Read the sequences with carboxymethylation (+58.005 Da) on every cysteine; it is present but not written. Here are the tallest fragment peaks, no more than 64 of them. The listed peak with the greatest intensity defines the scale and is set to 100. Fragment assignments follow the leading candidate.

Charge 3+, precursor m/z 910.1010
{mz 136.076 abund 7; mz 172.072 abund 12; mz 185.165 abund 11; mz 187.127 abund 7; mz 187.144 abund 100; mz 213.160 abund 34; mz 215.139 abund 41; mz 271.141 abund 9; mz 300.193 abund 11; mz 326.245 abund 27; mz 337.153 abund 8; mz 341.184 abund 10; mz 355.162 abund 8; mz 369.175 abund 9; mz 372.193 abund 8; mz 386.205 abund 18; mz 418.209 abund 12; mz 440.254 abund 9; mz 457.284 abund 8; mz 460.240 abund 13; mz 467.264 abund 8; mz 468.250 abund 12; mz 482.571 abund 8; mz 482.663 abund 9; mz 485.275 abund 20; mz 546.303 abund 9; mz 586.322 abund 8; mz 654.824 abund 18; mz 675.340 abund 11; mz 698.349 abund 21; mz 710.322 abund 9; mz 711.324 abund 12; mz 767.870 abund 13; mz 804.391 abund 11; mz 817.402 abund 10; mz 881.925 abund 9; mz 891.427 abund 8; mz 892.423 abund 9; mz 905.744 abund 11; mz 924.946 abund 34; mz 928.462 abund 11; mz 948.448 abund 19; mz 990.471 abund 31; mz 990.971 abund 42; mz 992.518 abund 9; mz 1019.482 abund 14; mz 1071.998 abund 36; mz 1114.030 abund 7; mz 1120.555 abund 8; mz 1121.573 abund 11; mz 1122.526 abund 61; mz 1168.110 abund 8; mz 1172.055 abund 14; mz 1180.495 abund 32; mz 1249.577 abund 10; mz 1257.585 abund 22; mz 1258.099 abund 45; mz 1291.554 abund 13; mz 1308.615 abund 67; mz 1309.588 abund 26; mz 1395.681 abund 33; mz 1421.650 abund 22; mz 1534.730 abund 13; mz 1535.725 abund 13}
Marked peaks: 418.209 = y3 +NER; 546.303 = y4 +K; 675.340 = y5 +E; 804.391 = y6 +E; 891.427 = y7 +S; 948.448 = y8 +G; 1019.482 = y9 +A; 1180.495 = y10 +C; 1421.650 = y12 +IQ; 711.324 = y12++; 1534.730 = y13 +L; 767.870 = y13++; 817.402 = y14++ +V; 924.946 = y16++ +SQ; 990.471 = y17++ +M; 1071.998 = y18++ +Y; 1122.526 = y19++ +T; 1172.055 = y20++ +V; 1257.585 = y22++ +GN; 215.139 = b2 +TL; 386.205 = b4 +GN; 485.275 = b5 +V; 586.322 = b6 +T; 369.175 = b4-NH3; 467.264 = b5-H2O; 468.250 = b5-NH3; 187.144 = a2; 172.072 = internal GN; 185.165 = internal VL-CO; 213.160 = internal VL; 271.141 = internal GNV; 326.245 = internal VLI; 372.193 = internal EKN; 136.076 = imm. Y; 990.971 = y17++ isotope; 1535.725 = y13 isotope
Proposed peptides:
1) TLGNVTYMSQVLIQCAGSEEKNER (confidence 99%)
PTMs: only the fixed ones
Molecular formula: C113H186N32O42S2
Theoretical neutral mass: 2727.2844 Da
Intensity explained: 65%
Cleavages seen: 17 of 23
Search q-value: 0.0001
Protein: Rho guanine nucleotide exchange factor 7 (ARHGEF7, Q14155)
Protein positions: 476-499
Taxon: Homo sapiens
Precursor neutral mass: 2727.281 Da
Order not shown by the fragments: T1-L2, G3-N4, S9-Q10, I13-Q14, N22-R24

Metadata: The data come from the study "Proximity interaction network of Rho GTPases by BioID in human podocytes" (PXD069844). Taxonomy: Homo sapiens. The peptides result from digestion with trypsin. Instrument: Orbitrap Fusion.